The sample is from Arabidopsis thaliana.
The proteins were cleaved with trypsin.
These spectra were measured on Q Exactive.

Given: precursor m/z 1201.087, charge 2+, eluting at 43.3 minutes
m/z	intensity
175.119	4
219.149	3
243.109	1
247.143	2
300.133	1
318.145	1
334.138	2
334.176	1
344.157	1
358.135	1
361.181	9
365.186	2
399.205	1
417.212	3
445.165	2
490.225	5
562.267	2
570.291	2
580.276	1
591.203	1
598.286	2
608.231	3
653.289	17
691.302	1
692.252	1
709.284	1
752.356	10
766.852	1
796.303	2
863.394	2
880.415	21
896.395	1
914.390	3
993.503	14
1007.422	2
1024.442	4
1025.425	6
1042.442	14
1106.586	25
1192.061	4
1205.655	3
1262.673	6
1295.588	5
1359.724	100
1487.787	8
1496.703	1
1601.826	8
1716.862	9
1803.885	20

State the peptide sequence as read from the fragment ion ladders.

The precursor, m/z 1201.087 with charge state 2+, has neutral mass 2400.159 Da.

y series (read from the C-terminus; start 19.018, water plus a proton):
y1 175.119: +156.101 = R
y ion 361.181: +186.062 = a gap consistent with W, or A + D, or E + G
y ion 490.225: +129.044 = E
y ion 653.289: +163.064 = Y
y ion 752.356: +99.067 = V
y ion 880.415: +128.059 = Q
y ion 993.503: +113.088 = L/I
y ion 1106.586: +113.083 = L/I
y ion 1205.655: +99.069 = V
y ion 1262.673: +57.018 = G
y ion 1359.724: +97.051 = P
y ion 1487.787: +128.063 = Q
y ion 1601.826: +114.039 = N
y ion 1716.862: +115.036 = D
y ion 1803.885: +87.023 = S
The whole peptide (MH+) lies 597.28 above the last y ion, matching an unresolved gap

b ions: N-terminus first, starting mass one proton (1.007):
b2 247.143: +246.136 = a gap consistent with F + V
b3 334.176: +87.033 = S
b5 598.286: +264.110 = a gap consistent with T + Y
b ion 914.390: +316.104 = an unresolved gap
b ion 1042.442: +128.052 = Q
b ion 1295.588: +253.146 = a gap consistent with P + R

These steps get as far as <246.136>S<264.110>SDNQPGVLLQVYE<186.062>R, leaving the gaps open. Read L as L or I.

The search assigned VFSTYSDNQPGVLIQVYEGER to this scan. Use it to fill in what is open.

246.136: VF, 246.137 by calculation
264.110: TY, 264.111 by calculation
186.062: GE, 186.064 by calculation
Total: 2400.160 Da calculated, 2400.159 Da from the precursor.

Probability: 0.99
Assignments:
- 175.119: y1
- 219.149: a2
- 243.109: internal NQ
- 247.143: b2
- 334.176: b3
- 344.157: y3-NH3
- 358.135: internal DNQ
- 361.181: y3
- 417.212: b4-H2O
- 445.165: internal SDNQ
- 490.225: y4
- 570.291: a5
- 580.276: b5-H2O
- 598.286: b5
- 653.289: y5
- 752.356: y6
- 863.394: y7-NH3
- 880.415: y7
- 914.390: b8
- 993.503: y8
- 1024.442: b9-H2O
- 1025.425: b9-NH3
- 1042.442: b9
- 1106.586: y9
- 1205.655: y10
- 1262.673: y11
- 1295.588: b12
- 1359.724: y12
- 1487.787: y13
- 1601.826: y14
- 1716.862: y15
- 1803.885: y16